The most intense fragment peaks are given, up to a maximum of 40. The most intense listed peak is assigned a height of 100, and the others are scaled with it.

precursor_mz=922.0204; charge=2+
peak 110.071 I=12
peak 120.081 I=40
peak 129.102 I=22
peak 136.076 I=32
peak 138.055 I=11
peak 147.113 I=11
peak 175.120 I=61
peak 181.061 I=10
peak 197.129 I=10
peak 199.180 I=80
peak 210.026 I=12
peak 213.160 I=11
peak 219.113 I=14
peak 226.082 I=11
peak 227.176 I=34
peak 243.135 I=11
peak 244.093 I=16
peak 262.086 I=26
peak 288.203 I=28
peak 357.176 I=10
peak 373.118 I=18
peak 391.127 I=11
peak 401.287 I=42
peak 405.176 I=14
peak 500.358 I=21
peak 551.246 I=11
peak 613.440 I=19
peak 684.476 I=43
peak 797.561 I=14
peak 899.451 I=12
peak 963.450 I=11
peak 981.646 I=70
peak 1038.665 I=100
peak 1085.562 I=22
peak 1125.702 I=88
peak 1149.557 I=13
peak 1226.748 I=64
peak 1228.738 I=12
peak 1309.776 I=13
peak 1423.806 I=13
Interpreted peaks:
175.120 → y1
288.203 → y2
401.287 → y3
500.358 → y4
613.440 → y5
684.476 → y6
797.561 → y7
981.646 → y9
1038.665 → y10
1125.702 → y11
1226.748 → y12
227.176 → b2
1309.776 → y13-CH4SO
199.180 → a2
213.160 → int. LV
226.082 → int. EN-H2O
243.135 → int. IE
244.093 → int. EN
262.086 → int. NM[+15.9949]
357.176 → int. IEN
373.118 → int. ENM[+15.9949]-H2O
391.127 → int. ENM[+15.9949]
Interpretation: LIENM[+15.9949]TSGPSLALVLLR - very strong
Formula: C81H143N21O25S
Calculated mass: 1842.0285 Da
Matched intensity: 74%
Bonds covered: 12 of 16
Protein match: Thioredoxin domain-containing protein 3 (NME8, Q8N427)
Residues: 374-390
Taxon: Homo sapiens

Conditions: Sample origin: Homo sapiens. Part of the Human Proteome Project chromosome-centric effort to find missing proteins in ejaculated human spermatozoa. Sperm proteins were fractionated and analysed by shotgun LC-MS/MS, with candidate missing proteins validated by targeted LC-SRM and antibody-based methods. The digestion used trypsin. Fragmentation by HCD.